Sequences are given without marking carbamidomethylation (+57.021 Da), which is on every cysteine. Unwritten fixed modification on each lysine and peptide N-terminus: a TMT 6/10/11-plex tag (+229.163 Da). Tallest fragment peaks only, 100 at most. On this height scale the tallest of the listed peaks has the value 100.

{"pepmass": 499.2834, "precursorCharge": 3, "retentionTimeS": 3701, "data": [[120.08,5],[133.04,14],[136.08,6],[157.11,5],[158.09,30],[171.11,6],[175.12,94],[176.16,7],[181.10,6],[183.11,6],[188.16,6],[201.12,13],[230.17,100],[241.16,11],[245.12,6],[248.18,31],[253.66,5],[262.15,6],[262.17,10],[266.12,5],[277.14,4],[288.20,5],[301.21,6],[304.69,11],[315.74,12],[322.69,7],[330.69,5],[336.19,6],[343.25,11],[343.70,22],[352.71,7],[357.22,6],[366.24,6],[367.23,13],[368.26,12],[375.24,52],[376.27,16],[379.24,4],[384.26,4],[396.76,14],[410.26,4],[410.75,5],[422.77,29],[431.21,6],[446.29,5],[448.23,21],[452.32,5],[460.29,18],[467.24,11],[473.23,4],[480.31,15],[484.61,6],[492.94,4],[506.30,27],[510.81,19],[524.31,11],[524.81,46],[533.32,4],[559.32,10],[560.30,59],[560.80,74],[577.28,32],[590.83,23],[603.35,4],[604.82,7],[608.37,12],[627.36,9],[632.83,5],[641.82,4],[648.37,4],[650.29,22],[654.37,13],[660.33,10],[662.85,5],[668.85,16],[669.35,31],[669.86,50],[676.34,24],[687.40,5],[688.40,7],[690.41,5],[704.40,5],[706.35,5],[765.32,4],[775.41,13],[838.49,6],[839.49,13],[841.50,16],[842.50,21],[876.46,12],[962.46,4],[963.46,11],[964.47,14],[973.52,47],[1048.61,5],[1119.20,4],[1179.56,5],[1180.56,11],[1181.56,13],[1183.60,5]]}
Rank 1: HRPTVVECLR (confident)
Monoisotopic mass: 1494.8292 Da; Share of listed intensity explained: 37%; Cleavages seen: 9 of 9; Protein match: AP-1 complex subunit gamma-like 2 (AP1G2, O75843); Position in protein: 347-356; Protein's organism: Homo sapiens; Observed mass: 1494.828 Da; Stretches of unproven order: none
Assignments: imm. C(cam) (133.04) | y1-H2O (157.11) | y1-NH3 (158.09) | y1 (175.12) | intact tag (230.17) | b2-NH3++ (253.66) | b2++ (262.17) | y2 (288.20) | b4-NH3++ (352.71) | b1 (367.23) | b5++ (410.75) | y3-NH3 (431.21) | y3 (448.23) | b6++ (460.29) | b2-NH3 (506.30) | b7++ (524.81) | y4 (577.28) | b8++ (604.82) | y5 (676.34) | b4-NH3 (704.40) | y6 (775.41) | y7 (876.46) | y8 (973.52) | b7 (1048.61)

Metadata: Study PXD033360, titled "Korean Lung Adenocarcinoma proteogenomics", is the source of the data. Species: Homo sapiens. Conditions of this sample: material: lung tissue; clinical group: never-smoker lung adenocarcinoma without EGFR or ALK alteration; extract: tryptic peptides, high-pH reversed-phase fraction, global proteome; fraction: 12. Cleavage enzyme: trypsin. Instrument: Q Exactive (fragmentation by HCD).